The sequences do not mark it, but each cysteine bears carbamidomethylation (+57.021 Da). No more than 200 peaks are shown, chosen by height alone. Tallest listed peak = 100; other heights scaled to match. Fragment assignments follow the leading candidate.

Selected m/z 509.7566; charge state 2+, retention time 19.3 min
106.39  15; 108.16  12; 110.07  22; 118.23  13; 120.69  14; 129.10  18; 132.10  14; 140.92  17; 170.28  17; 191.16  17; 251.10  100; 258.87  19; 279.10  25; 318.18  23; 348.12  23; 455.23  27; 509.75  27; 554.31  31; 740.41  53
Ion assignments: 251.10: a2+, 740.41: y7+, 554.31: y5+, 509.75: p++, 455.23: y4+, 279.10: b2+, 318.18: y3+, 348.12: b3-H2O+, 110.07: Imm-H, 129.10: y1-H2O+
Candidate peptides:
1. DYSVVHNGK | high
Modifications: none; Chemical formula: C44H67N13O15; Monoisotopic mass: 1017.4880 Da; Share of listed intensity explained: 72%; Bonds covered: 4 of 8; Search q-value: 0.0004; Measured neutral mass: 1017.499 Da; Residues the ladder does not order: D1-Y2, S3-V4, N7-K9

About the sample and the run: The proteins were cleaved with trypsin. Run on Orbitrap Fusion Lumos, fragmented with HCD.